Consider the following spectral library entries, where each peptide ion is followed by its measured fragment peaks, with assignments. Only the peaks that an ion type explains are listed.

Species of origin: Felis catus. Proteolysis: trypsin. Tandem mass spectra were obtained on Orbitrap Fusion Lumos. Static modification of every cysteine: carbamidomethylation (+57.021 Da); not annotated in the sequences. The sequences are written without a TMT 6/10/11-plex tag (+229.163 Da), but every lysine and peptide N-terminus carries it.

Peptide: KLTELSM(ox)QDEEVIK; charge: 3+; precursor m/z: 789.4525
> (230.170, 100) whole tag
> (376.276, 78) y1
> (465.804, 54) b4 2+
> (489.360, 66) y2
> (522.347, 29) b5 2+
> (565.864, 45) b6 2+
> (588.429, 24) y3
> (768.119, 68) parent-CH4SO 3+
> (846.509, 21) y5
> (889.959, 27) b11 2+
> (930.600, 22) b4
> (1043.699, 18) b5
ID confidence: firm

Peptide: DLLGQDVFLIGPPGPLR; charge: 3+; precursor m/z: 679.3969
> (120.081, 59) F immonium
> (175.119, 10) y1
> (230.170, 39) whole tag
> (270.168, 7) y5 2+
> (301.114, 12) int GQD
> (318.694, 10) y6 2+
> (345.197, 11) b1
> (458.281, 14) b2
> (539.330, 22) y5
> (571.365, 33) b3
> (619.357, 9) y6-NH3
> (628.387, 18) b4
> (636.383, 48) y6
> (676.380, 8) y7-NH3
> (693.405, 77) y7
> (756.445, 11) b5
> (806.490, 24) y8
> (871.472, 100) b6
> (919.572, 14) y9
> (970.539, 45) b7
> (1066.644, 14) y10
> (1067.643, 19) y10 iso1
> (1117.609, 34) b8
ID confidence: firm

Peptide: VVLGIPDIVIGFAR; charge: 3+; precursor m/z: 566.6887
> (120.081, 3) F immonium
> (158.092, 1) y1-NH3
> (175.119, 10) y1
> (185.092, 8) int PD-CO
> (185.165, 3) int VL-CO
> (205.097, 1) int GF
> (213.087, 45) int PD
> (213.159, 4) int VL
> (229.129, 5) y2-NH3
> (230.170, 5) whole tag
> (246.157, 2) y2
> (270.180, 1) int VLG
> (276.134, 1) int GFA
> (301.243, 4) a1
> (326.171, 22) int IPD
> (328.187, 2) int DIV
> (329.238, 14) b1
> (376.197, 3) y3-NH3
> (393.224, 4) y3
> (400.312, 1) a2
> (425.239, 8) int PDIV
> (428.307, 16) b2
> (433.220, 3) y4-NH3
> (450.246, 40) y4
> (494.286, 5) y9 2+
> (513.398, 2) a3
> (541.391, 20) b3
> (546.304, 2) y5-NH3
> (563.330, 52) y5
> (598.412, 100) b4
> (662.398, 42) y6
> (683.501, 16) a5
> (711.496, 61) b5
> (775.481, 27) y7
> (890.508, 26) y8
> (923.573, 27) b7
> (987.560, 36) y9
> (1036.658, 5) b8
ID confidence: firm

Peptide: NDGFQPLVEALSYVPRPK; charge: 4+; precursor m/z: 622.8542
> (101.070, 4) Q immonium
> (102.055, 5) E immonium
> (120.080, 100) F immonium
> (136.075, 15) Y immonium
> (183.148, 20) int PL-CO
> (201.123, 4) int LS
> (211.143, 12) int PL
> (229.117, 4) int VE
> (230.169, 14) whole tag
> (310.211, 5) int PLV
> (363.743, 4) y4 2+
> (376.275, 7) y1
> (459.237, 9) b2
> (473.328, 12) y2
> (494.808, 5) y6 2+
> (516.260, 43) b3
> (538.326, 13) y7 2+
> (594.868, 15) y8 2+
> (630.385, 36) y9 2+
> (635.333, 10) a4
> (663.328, 29) b4
> (694.907, 48) y10 2+
> (709.453, 11) y4-NH3
> (726.479, 10) y4
> (744.440, 46) y11 2+
> (763.392, 9) a5
> (791.386, 61) b5
> (800.984, 9) y12 2+
> (825.547, 4) y5
> (849.509, 26) y13 2+
> (984.490, 3) b7-NH3
> (988.608, 5) y6
> (1001.524, 9) b7
> (1075.638, 9) y7
> (1188.729, 3) y8
> (1388.796, 4) y10
ID confidence: firm

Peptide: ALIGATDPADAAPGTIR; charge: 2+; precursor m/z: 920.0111
> (175.118, 16) y1
> (230.169, 42) whole tag
> (238.119, 3) int PGT-H2O
> (256.128, 4) int PGT
> (273.212, 14) a1
> (284.124, 4) int DPA
> (301.207, 49) b1
> (386.295, 10) a2
> (414.290, 53) b2
> (499.378, 6) a3
> (526.298, 17) y5-NH3
> (527.374, 29) b3
> (543.324, 11) y5
> (584.394, 14) b4
> (614.360, 5) y6
> (627.436, 4) a5
> (655.432, 9) b5
> (685.398, 54) y7
> (756.479, 4) b6
> (871.506, 46) b7
> (968.513, 85) y10
> (969.516, 100) y10 iso1
> (1154.621, 9) b10
> (1296.691, 4) b12
> (1312.643, 13) y14
> (1425.728, 6) y15
ID confidence: firm

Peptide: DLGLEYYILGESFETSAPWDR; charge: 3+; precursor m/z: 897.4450
> (102.055, 9) E immonium
> (120.080, 33) F immonium
> (136.075, 90) Y immonium
> (159.091, 22) W immonium
> (169.097, 5) int AP
> (171.113, 7) int LG
> (175.119, 27) y1
> (230.170, 17) whole tag
> (277.117, 7) int FE
> (515.300, 10) b3
> (556.249, 9) y4-NH3
> (573.277, 51) y4
> (644.315, 13) y5
> (731.345, 14) y6
> (757.428, 86) b5
> (832.394, 24) y7
> (920.491, 100) b6
> (961.435, 21) y8
> (1083.553, 69) b7
> (1108.497, 13) y9
> (1195.531, 13) y10
> (1196.635, 23) b8
> (1381.599, 27) y12
ID confidence: firm